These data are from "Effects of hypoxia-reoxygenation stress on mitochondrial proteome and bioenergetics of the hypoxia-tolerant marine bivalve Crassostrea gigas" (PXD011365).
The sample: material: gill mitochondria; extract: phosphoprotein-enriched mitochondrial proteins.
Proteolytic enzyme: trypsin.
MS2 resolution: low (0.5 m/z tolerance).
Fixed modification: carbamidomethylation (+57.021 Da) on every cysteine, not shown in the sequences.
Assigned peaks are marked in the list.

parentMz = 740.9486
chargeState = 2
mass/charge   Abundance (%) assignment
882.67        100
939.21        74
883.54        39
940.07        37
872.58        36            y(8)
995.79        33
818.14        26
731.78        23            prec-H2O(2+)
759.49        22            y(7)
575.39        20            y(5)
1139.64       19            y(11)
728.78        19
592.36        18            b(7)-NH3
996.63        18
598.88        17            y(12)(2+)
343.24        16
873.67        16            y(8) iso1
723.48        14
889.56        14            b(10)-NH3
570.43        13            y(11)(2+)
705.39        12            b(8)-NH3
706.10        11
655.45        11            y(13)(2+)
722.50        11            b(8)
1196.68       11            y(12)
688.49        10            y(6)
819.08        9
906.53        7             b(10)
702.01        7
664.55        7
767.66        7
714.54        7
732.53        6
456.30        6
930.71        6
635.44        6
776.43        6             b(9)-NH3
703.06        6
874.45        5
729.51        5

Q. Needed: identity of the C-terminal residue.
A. K, lysine.

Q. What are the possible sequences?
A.
- GNIGPGILALPIAFK: high, 99%

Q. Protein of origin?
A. Amino acid transporter transmembrane domain-containing protein (A0A8W8L0V6), residues 84 to 98 (other genes whose proteins hold it: 1).

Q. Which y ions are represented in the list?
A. y5, y6, y7, y8, y11, y12 and y13.